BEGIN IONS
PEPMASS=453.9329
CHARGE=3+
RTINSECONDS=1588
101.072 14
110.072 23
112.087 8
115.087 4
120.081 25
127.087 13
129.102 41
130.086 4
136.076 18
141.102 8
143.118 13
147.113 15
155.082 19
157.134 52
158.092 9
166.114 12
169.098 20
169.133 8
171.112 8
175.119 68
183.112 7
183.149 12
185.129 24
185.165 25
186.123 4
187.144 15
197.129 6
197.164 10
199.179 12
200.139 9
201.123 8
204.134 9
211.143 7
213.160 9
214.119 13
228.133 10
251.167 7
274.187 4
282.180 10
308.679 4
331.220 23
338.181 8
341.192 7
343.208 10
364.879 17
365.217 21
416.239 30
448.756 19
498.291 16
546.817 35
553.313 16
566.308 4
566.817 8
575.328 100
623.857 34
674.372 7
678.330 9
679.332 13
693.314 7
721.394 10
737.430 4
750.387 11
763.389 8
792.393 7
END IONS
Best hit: LPGPVVTLHDRR
ID confidence: 0.99
Close rivals: none in contention
Modified residues: none
Elemental formula: C60H102N20O16
Theoretical neutral mass: 1358.7783 Da
Precursor mass error: -1.0 ppm
Bonds covered: 7 of 11
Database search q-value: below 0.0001
Protein: Stress protein (FRAAL5635, Q0RE44)
Protein positions: 95-106
Organism: Frankia alni
Residues whose order the peaks leave open: V6-D10
Fragment annotation: y1 at 175.119 | y2 at 331.220 | y2²⁺ at 166.114 | y7²⁺ at 448.756 | y8²⁺ at 498.291 | y9²⁺ at 546.817 | y9³⁺ at 364.879 | y10²⁺ at 575.328 | y11²⁺ at 623.857 | y11³⁺ at 416.239 | b2 at 211.143 | b4 at 365.217 | y1-NH3 at 158.092 | y10-NH3²⁺ at 566.817 | a2 at 183.149 | Imm-H at 110.072 | Imm-R-NH3 at 112.087

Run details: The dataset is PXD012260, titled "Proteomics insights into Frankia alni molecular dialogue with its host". This sample is of Frankia alni ACN14a origin. The sample: strain: ACN14a. Proteolysis was carried out with trypsin. Note that the instrument was Q Exactive.